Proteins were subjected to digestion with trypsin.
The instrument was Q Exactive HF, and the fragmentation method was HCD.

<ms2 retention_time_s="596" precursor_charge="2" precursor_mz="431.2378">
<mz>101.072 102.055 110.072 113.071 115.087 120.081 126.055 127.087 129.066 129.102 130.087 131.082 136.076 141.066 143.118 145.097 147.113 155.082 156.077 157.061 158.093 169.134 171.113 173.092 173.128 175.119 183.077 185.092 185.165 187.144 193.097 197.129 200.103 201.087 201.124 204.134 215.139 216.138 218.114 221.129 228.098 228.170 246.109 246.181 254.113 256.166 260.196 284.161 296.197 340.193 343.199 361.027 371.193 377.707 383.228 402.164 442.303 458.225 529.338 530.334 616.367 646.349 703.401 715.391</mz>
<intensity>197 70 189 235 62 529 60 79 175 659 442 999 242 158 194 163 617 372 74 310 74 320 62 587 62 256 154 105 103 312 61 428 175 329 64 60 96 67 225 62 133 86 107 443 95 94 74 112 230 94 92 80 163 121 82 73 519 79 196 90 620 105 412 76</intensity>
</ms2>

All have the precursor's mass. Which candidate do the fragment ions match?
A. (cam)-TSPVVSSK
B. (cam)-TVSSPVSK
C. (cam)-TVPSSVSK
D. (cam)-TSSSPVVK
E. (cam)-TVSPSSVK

Choose D, (cam)-TSSSPVVK. Matched b and y ion counts: 4 for A, 2 for B, 2 for C, 7 for D and 3 for E.

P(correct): 90%
Annotated peaks: {"129.102": "y1-H2O", "130.087": "y1-NH3", "131.082": "a1", "147.113": "y1", "218.114": "a2", "228.098": "b2-H2O", "228.170": "y2-H2O", "246.109": "b2", "246.181": "y2", "256.166": "y5-H2O++", "284.161": "int. SPV", "296.197": "int. PVV", "343.199": "y7-H2O++", "371.193": "int. SSPV", "383.228": "int. SPVV", "402.164": "b4-H2O", "442.303": "y4", "529.338": "y5", "616.367": "y6", "703.401": "y7"}